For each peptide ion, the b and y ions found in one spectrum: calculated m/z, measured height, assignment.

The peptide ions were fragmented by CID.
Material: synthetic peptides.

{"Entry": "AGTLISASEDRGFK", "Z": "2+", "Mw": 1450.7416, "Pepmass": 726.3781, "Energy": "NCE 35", "mz": [230.11, 294.18, 343.20, 351.20, 419.71, 455.22, 456.28, 498.74, 507.30, 543.31, 551.28, 555.28, 579.79, 611.82, 614.35, 622.33, 653.33, 662.35, 690.86, 701.38, 751.37, 830.43, 838.41, 909.44, 945.45, 996.47, 1101.55, 1109.56, 1158.57, 1222.64, 1305.64, 1323.69, 1380.71], "intensity": [4, 1, 9, 3, 1, 1, 6, 5, 33, 2, 1, 11, 1, 7, 2, 12, 4, 8, 5, 2, 7, 1, 32, 30, 10, 100, 4, 24, 2, 2, 11, 4, 1], "label": ["b3", "y2", "b4", "y3", "y7^2", "y8^2", "b5", "y9^2", "y4", "b6", "b11^2", "y10^2", "b12^2", "y11^2", "b7", "y5", "b13^2", "y12^2", "y13^2", "b8", "y6", "b9", "y7", "y8", "b10", "y9", "b11", "y10", "b12", "y11", "b13", "y12", "y13"]}

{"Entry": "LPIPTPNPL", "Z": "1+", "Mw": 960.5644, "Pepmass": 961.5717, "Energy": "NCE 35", "mz": [324.23, 343.20, 421.28, 440.25, 522.33, 541.30, 619.38, 638.35, 733.42, 751.43, 830.48, 848.49], "intensity": [2, 1, 1, 46, 13, 4, 1, 100, 20, 12, 3, 7], "label": ["b3", "y3", "b4", "y4", "b5", "y5", "b6", "y6", "b7", "y7", "b8", "y8"]}

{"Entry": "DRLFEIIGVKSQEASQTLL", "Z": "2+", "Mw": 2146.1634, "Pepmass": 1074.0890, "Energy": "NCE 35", "mz": [346.23, 385.22, 474.29, 522.30, 532.29, 561.32, 586.35, 602.33, 632.36, 661.33, 687.39, 693.89, 758.41, 761.40, 774.41, 793.93, 808.45, 837.45, 887.50, 889.46, 901.48, 938.52, 944.52, 952.00, 976.49, 1008.54, 1016.58, 1043.59, 1104.59, 1171.68, 1203.66, 1258.72, 1260.68, 1373.76, 1386.77, 1486.85, 1515.82, 1586.85, 1615.89, 1673.89, 1762.96, 1801.94, 1876.04, 1902.99], "intensity": [1, 1, 1, 1, 6, 1, 1, 1, 1, 25, 1, 1, 4, 2, 31, 3, 2, 3, 81, 4, 12, 6, 19, 11, 6, 35, 82, 100, 32, 48, 3, 4, 25, 10, 9, 9, 14, 10, 2, 3, 1, 1, 1, 1], "label": ["y3", "b3", "y4", "b9^2", "b4", "y5", "b10^2", "y11^2", "y6", "b5", "y13^2", "b12^2", "b13^2", "y7", "b6", "b14^2", "y15^2", "b15^2", "b7", "y8", "b16^2", "y17^2", "b8", "b17^2", "y9", "b18^2", "y18^2", "b9", "y10", "b10", "y11", "b11", "y12", "y13", "b12", "y14", "b13", "b14", "y15", "b15", "y16", "b16", "y17", "b17"]}

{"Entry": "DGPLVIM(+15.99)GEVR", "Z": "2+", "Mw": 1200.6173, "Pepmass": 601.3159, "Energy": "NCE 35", "mz": [173.06, 175.12, 270.11, 274.19, 304.15, 383.19, 403.23, 410.22, 460.25, 466.77, 482.26, 515.29, 543.80, 595.34, 607.29, 720.37, 742.38, 799.40, 819.44, 928.44, 932.52, 1027.51, 1029.58], "intensity": [1, 1, 5, 6, 1, 10, 2, 1, 15, 1, 42, 22, 14, 1, 7, 100, 8, 1, 27, 4, 2, 3, 1], "label": ["b2", "y1", "b3", "y2", "y5^2", "b4", "y3", "y7^2", "y4", "y8^2", "b5", "y9^2", "y10^2", "b6", "y5", "y6", "b7", "b8", "y7", "b9", "y8", "b10", "y9"]}